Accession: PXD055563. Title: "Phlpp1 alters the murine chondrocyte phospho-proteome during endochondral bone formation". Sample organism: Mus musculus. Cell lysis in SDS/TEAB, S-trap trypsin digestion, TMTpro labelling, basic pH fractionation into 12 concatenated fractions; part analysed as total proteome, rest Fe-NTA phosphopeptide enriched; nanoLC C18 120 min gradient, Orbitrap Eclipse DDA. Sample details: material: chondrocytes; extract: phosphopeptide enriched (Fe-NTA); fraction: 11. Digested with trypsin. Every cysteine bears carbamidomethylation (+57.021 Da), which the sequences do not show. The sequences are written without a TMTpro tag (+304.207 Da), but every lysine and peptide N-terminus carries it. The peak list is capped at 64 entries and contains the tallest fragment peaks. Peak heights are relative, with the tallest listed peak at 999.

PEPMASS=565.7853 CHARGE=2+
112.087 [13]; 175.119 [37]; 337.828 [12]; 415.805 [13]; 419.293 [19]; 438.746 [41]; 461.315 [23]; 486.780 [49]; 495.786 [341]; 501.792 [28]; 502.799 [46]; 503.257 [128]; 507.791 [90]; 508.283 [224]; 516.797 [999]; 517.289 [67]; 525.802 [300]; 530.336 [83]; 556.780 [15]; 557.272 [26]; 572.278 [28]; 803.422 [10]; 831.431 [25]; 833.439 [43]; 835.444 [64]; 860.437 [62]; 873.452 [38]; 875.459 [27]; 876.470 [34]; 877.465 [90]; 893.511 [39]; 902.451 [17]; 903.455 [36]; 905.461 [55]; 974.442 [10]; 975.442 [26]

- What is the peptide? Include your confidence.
  RS[Phospho]PSGSR, 95%

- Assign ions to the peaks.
  112.087 [imm(R-NH3)] | 175.119 [y1] | 461.315 [b1] | 503.257 [y5] | 516.797 [precursor-H3PO4(2+)] | 530.336 [b2-H3PO4] | 556.780 [precursor-H2O(2+)] | 557.272 [precursor-NH3(2+)] | 572.278 [y6-H3PO4]

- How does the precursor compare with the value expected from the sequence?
  Theory gives m/z 565.7856; the error is then -0.5 ppm.

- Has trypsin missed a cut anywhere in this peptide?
  The chain stayed uncut after R1, which makes 1.

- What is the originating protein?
  DnaJ homolog subfamily B member 7 (Dnajb7, Q9QYI8), residues 125 to 131; the same sequence is also encoded elsewhere (other genes: 2).

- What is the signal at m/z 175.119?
  At m/z 175.119 the ion is y1, which denotes the last residue (R), charge 1+.